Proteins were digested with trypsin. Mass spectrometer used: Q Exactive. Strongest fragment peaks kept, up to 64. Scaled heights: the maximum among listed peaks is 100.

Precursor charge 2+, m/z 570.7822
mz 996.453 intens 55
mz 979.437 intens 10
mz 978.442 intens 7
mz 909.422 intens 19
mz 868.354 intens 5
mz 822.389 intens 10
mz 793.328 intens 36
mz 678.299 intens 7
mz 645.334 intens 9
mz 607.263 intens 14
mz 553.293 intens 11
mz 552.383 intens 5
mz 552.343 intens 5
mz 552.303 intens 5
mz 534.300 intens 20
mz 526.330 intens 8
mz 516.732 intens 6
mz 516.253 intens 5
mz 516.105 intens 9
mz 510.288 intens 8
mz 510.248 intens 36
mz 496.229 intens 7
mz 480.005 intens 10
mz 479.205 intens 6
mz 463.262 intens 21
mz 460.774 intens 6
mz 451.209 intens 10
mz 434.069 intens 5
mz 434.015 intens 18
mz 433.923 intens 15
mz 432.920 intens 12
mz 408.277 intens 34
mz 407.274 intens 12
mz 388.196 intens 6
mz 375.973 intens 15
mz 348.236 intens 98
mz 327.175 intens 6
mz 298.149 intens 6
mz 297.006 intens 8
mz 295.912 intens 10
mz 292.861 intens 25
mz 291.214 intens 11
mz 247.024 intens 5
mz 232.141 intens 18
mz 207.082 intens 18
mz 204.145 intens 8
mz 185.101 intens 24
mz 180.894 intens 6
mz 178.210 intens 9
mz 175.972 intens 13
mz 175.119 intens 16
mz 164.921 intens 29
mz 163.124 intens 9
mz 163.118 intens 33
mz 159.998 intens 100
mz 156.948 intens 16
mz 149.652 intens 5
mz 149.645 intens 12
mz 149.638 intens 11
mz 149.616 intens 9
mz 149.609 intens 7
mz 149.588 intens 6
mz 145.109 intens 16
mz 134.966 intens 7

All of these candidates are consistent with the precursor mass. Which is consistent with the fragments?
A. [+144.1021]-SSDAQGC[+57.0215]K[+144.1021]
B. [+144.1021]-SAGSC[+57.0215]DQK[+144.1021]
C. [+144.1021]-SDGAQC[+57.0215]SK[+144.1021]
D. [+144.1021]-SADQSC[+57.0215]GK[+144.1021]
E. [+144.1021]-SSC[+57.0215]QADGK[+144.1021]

Answer: E, [+144.1021]-SSC[+57.0215]QADGK[+144.1021].

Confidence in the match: 99%
Labelled peaks: {"whole tag": 145.109, "a1": 204.145, "b1": 232.141, "y1": 291.214, "y2": 348.236, "a3": 451.209, "y3": 463.262, "b3": 479.205, "y4": 534.300, "b4": 607.263, "y5-NH3": 645.334, "b5": 678.299, "b6": 793.328, "y6": 822.389, "y7": 909.422}